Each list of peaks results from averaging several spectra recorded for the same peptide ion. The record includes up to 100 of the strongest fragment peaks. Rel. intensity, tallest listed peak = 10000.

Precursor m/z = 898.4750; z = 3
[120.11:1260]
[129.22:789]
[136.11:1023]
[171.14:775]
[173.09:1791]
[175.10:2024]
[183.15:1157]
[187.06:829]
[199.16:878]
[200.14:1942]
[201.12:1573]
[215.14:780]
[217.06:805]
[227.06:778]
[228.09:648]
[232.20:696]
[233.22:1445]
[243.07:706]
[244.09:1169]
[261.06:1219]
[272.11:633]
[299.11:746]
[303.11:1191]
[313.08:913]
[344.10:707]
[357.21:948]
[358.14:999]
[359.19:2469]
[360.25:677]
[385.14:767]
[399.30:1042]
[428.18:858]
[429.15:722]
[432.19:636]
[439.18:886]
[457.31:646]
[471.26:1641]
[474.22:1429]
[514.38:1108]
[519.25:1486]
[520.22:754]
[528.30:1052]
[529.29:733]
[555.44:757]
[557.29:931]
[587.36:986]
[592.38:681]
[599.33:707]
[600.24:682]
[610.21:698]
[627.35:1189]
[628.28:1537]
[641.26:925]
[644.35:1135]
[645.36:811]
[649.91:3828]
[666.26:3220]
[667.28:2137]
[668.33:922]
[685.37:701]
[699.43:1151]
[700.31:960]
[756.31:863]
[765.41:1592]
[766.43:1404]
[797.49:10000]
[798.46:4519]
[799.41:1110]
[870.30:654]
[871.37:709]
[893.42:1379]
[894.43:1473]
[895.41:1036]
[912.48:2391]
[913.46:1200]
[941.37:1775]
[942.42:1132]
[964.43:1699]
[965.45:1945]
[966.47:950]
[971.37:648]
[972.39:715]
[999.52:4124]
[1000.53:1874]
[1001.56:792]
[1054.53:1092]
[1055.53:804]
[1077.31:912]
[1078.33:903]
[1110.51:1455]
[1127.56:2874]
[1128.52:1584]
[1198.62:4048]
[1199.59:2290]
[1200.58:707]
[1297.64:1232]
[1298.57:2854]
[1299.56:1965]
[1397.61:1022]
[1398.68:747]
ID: DKLAEAQNALENVVAQSDPLLDALR, high, 99%
Modified residues: none
Molecular formula: C115H193N33O41
Matched intensity: 45%
Labelled peaks:
- y7, 797.49
- y7 13C, 798.46
- y9, 999.52
- y11, 1198.62
- y10, 1127.56
- y3, 359.19
- y8, 912.48
- y11 13C, 1199.59
- y1, 175.10
- y9 13C, 1000.53
- b9, 941.37
- b9^2+, 471.26
- y10 13C, 1128.52
- b6, 628.28
- y8-18, 894.43
- b21^2+ or y10-17, 1110.51
- y4, 474.22
- y12 or b12, 1297.64
- b2, 244.09
- b9 13C, 942.42
- b10, 1054.53
- y7^2+, 399.30
- y5, 587.36
- b3, 357.21
- b5, 557.29
- b7, 756.31
- b4, 428.18
- b10 13C, 1055.53
- b2-17, 227.06
- b6-18, 610.21
- b11^2+, 592.38
- y3 13C, 360.25
- b8, 870.30

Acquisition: Organism: Zea mays. MS2 fragmentation method: HCD. MS2 resolution: low (0.5 m/z tolerance).